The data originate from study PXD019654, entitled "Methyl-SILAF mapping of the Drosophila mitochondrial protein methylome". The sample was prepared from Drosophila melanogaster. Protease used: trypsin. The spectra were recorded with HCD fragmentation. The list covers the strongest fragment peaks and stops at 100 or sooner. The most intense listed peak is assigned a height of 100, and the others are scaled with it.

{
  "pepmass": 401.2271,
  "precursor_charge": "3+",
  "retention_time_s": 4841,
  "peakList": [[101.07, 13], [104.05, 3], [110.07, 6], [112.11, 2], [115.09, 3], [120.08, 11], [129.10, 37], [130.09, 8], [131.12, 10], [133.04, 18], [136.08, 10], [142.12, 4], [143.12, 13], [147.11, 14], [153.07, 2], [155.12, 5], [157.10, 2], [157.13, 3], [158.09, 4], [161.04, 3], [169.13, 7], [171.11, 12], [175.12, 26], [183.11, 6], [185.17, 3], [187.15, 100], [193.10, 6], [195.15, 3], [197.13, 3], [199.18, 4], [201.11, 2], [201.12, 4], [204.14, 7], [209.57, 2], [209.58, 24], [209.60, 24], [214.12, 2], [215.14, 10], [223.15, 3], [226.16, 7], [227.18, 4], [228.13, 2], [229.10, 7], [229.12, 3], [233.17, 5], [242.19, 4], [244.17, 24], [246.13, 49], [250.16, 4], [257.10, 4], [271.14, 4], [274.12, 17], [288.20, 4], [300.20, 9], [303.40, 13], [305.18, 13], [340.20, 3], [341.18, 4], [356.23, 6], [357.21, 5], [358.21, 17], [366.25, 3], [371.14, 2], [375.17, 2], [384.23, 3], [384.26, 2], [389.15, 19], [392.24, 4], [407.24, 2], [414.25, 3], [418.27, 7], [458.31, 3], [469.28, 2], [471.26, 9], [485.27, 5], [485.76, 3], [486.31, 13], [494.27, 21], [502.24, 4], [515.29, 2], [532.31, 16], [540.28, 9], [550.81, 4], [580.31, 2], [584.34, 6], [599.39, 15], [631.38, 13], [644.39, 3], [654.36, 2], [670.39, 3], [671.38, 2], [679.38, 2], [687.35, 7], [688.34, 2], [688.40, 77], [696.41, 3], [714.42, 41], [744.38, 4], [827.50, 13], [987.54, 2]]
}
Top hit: TLC[+57.0215]LDLKNPK (0.99)
Monoisotopic mass: 1200.6536 Da
Precursor error: +4.8 ppm
Backbone bonds with an ion: 9 of 9
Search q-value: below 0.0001
Protein: Alpha-methylacyl-CoA racemase, isoform A (Amacr, Q9VIK0)
Residues: 51-60
Neutral mass: 1200.659 Da
Residues the ladder does not order: none
Assigned peaks: 129.10 = y1-H2O, 130.09 = y1-NH3, 133.04 = imm(C(cam)), 147.11 = y1, 187.15 = a2, 197.13 = b2-H2O, 215.14 = b2, 226.16 = y2-H2O, 244.17 = y2, 300.20 = y5++, 340.20 = y3-H2O, 341.18 = y3-NH3, 356.23 = int LKN, 357.21 = int DLK, 358.21 = y3, 375.17 = b3, 389.15 = int C[+57.0215]LD, 414.25 = y7++, 469.28 = y4-NH3, 471.26 = int DLKN, 485.27 = y8-H2O++, 485.76 = y8-NH3++, 486.31 = y4, 494.27 = y8++, 502.24 = int LC[+57.0215]LD, 550.81 = y9++, 599.39 = y5, 696.41 = y6-H2O, 714.42 = y6, 827.50 = y7, 987.54 = y8